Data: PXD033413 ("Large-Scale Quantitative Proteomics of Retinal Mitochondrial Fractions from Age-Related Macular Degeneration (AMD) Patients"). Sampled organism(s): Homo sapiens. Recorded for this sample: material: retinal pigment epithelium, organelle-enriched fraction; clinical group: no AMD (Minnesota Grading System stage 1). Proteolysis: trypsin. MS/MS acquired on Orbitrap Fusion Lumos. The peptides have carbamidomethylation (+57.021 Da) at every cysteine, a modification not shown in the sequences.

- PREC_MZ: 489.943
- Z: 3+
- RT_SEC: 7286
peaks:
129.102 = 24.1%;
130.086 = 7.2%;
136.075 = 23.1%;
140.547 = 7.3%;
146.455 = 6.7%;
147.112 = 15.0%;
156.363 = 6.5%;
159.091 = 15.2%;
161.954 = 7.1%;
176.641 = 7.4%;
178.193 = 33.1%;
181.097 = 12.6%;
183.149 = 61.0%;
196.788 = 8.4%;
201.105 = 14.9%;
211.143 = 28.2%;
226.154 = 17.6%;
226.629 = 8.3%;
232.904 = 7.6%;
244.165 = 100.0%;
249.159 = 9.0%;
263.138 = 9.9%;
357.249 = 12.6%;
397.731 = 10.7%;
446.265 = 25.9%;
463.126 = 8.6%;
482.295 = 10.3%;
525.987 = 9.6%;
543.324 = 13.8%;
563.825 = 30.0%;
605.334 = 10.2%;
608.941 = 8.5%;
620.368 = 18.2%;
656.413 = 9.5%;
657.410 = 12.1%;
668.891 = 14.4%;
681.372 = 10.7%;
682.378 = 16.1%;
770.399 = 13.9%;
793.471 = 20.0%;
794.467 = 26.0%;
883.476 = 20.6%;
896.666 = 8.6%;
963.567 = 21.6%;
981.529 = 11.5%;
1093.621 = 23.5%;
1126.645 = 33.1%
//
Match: MPLYGLHLWLPK
P(correct): 99%
Modified residues: none | Elemental formula: C73H110N16O14S | Calculated monoisotopic mass: 1466.8108 Da | Intensity explained: 63% | Backbone bonds with an ion: 10 of 11 | Protein match: NADH-ubiquinone oxidoreductase chain 4 (MT-ND4, P03905)
Marked peaks: 129.102 -> y1-H2O; 130.086 -> y1-NH3; 136.075 -> immonium Y; 147.112 -> y1; 159.091 -> immonium W; 183.149 -> internal-PL-CO; 201.105 -> a2; 211.143 -> internal-PL; 226.154 -> y2-H2O; 244.165 -> y2; 357.249 -> y3; 446.265 -> y11³⁺; 482.295 -> y8²⁺; 543.324 -> y4; 563.825 -> y9²⁺; 620.368 -> y10²⁺; 656.413 -> y5; 668.891 -> y11²⁺; 681.372 -> internal-PLYGLH; 793.471 -> y6; 963.567 -> y8; 1126.645 -> y9